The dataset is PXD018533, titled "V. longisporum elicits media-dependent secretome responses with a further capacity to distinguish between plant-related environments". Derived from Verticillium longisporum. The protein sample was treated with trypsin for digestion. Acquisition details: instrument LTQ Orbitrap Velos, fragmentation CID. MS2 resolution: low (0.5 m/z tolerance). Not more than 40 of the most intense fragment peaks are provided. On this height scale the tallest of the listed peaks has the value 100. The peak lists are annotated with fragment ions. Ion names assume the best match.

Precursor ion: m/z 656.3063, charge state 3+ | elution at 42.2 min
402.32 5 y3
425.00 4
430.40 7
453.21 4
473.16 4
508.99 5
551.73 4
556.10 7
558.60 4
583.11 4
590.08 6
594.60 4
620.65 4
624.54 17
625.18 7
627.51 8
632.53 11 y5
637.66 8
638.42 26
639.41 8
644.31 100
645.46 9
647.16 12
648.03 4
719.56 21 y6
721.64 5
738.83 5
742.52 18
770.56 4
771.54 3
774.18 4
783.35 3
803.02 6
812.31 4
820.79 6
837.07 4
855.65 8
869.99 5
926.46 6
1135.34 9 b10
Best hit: YYGASYVTDDLSTENLR
Confidence: 90%
PTMs: none
Calculated monoisotopic mass: 1965.8956 Da
Error: +0.7 ppm
Share of listed intensity explained: 12%
Bond coverage: 4 of 16
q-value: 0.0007
Observed mass: 1965.897 Da